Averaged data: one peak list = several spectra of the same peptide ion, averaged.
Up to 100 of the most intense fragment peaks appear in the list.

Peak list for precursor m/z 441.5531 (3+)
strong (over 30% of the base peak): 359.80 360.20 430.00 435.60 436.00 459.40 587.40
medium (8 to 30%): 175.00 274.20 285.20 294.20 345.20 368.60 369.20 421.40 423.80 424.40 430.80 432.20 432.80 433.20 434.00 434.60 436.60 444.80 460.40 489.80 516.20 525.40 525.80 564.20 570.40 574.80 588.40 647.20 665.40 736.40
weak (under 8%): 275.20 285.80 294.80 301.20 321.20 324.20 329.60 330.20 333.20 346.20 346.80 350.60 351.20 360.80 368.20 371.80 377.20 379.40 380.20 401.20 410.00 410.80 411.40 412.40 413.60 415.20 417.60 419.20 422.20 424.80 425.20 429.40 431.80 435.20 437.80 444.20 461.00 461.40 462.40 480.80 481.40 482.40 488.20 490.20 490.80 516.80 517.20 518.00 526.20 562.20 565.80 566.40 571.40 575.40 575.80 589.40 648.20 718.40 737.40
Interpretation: HPEAETAQNAVR
Match probability: 99%
PTMs: none; Bond coverage: 8 of 11; Residues the ladder does not order: H1-A4
Marked peaks: 435.60 [precursor-18^3+] | 359.80 [b7-18^2+] | 587.40 [y5] | 459.40 [y4] | 432.80 [b8^2+] | 423.80 [b8-18^2+] | 525.40 [b10^2+] | 274.20 [y2] | 368.60 [b7^2+] | 489.80 [b9^2+] | 736.40 [b7] | 294.20 [y5^2+] | 345.20 [y3] | 665.40 [b6] | 574.80 [b11^2+] | 588.40 [y5 M+1] | 460.40 [y4 M+1] | 444.80 [y8^2+] | 564.20 [b5] | 570.40 [y5-17] | 175.00 [y1] | 737.40 [b7 M+1] | 571.40 [y5-17 M+1]

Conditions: Source species: Danio rerio. The peptide ions were fragmented by CID. Low-resolution MS/MS; allow 0.5 m/z on fragment masses.